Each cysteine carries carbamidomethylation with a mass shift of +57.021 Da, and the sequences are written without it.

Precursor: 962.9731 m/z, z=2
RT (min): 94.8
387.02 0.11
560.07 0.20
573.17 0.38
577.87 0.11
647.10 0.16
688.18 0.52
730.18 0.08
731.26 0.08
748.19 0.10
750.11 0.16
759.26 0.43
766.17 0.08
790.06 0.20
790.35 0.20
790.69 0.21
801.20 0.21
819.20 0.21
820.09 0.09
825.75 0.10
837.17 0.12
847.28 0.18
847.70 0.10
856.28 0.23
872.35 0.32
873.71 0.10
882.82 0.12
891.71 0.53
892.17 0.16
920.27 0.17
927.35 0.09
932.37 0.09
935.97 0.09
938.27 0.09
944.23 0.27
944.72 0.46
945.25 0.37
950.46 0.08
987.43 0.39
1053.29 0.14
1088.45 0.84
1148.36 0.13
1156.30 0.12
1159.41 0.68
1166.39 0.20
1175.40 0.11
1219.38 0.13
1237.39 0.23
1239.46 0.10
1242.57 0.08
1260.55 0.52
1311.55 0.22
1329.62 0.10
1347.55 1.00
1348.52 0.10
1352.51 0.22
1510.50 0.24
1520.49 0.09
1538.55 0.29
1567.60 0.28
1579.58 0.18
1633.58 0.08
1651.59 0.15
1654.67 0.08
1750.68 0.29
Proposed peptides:
1. AAAGSGYSTATDLADWLVR (prob. 0.99)
Elemental formula: C84H129N23O29
Explained intensity: 73%
Bonds covered: 17 of 18
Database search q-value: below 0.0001
Neutral mass: 1923.932 Da
Matched peaks: a(6)+ or y(3)+ (387.02), b(7)-H2O+ (560.07), y(4)+ (573.17), b(8)-H2O+ (647.10), y(5)+ (688.18), b(9)-H2O+ (748.19), y(6)+ (759.26), b(9)+ (766.17), b(10)-H2O+ (819.20), b(10)-H2O+ isotope (820.09), b(10)+ (837.17), y(16)-H2O++ (847.28), y(16)++ (856.28), y(7)+ (872.35), y(17)-H2O++ (882.82), y(17)++ (891.71), b(11)-H2O+ (920.27), y(18)++ (927.35), b(11)+ (938.27), y(8)+ (987.43), b(12)+ (1053.29), y(9)+ (1088.45), b(13)-H2O+ (1148.36), y(10)+ (1159.41), b(13)+ (1166.39), b(14)-H2O+ (1219.38), b(14)+ (1237.39), y(11)-H2O+ (1242.57), y(11)+ (1260.55), y(12)+ (1347.55), y(12)+ isotope (1348.52), b(15)+ (1352.51), y(13)+ or a(16)+ (1510.50), b(16)-H2O+ (1520.49), b(16)+ (1538.55), y(14)+ (1567.60), b(17)-H2O+ (1633.58), b(17)+ (1651.59), y(15)+ (1654.67), b(18)+ (1750.68)

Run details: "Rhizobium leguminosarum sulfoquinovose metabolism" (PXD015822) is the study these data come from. Sample source (organism): Rhizobium cf. leguminosarum. The study examines how Rhizobium leguminosarum metabolises sulfoquinovose by comparing whole-cell proteomes of cultures grown with and without sulfoquinovose. Five biological replicates per growth condition were analysed by label-free quantification. Sample details: material: whole cell lysate; treatment: sulfoquinovose. Proteins were cut into peptides with trypsin. Instrument = LTQ Orbitrap Elite; fragmentation = CID. The fragment scans are low resolution (about ±0.5 m/z).